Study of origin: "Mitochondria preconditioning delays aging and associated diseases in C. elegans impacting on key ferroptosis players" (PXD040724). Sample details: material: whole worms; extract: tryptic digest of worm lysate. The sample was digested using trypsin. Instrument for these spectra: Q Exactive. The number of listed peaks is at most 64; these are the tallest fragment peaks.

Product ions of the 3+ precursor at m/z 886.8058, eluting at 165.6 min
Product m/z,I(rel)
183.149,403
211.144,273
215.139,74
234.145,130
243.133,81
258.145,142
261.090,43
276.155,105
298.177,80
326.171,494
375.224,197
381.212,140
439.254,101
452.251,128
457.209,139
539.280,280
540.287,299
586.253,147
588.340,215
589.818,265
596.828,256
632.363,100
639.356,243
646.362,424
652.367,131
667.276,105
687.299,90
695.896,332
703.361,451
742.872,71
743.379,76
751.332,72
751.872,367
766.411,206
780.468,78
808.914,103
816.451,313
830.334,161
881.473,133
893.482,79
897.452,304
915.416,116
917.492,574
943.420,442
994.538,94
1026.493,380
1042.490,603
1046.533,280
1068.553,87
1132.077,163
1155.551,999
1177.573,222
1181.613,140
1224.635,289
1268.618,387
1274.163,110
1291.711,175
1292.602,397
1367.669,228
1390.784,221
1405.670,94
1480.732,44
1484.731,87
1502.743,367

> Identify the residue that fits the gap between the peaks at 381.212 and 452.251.
Gap 71.039: alanine (A), residue mass 71.037.

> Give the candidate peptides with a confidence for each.
LPSVQVRPEWVVLEEMNLSAFSK
Certainty: secure

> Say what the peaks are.
234.145 [y2], 381.212 [y3], 452.251 [y4], 539.280 [y5], 652.367 [y6], 766.411 [y7], 897.452 [y8], 1026.493 [y9], 1268.618 [y11], 1224.635 [y21++], 211.144 [b2], 298.177 [b3], 780.468 [b7], 596.828 [b10++], 1291.711 [b11], 646.362 [b11++], 1390.784 [b12], 695.896 [b12++], 881.473 [b15++], 183.149 [a2], 215.139 [internal LE-CO], 243.133 [internal LE], 261.090 [internal EM]
Probably mixed in: YKEMDYIVLPIDMETIDNVVEK/3 at m/z 886.44, with 276.155 [y2], 375.224 [y3], 667.276 [b5], 703.361 [y6], 816.451 [y7], 830.334 [b6], 917.492 [y8], 943.420 [b7], 1042.490 [b8], 1046.533 [y9], 1177.573 [y10], 1292.602 [y11], 1480.732 [b12], 1502.743 [y13]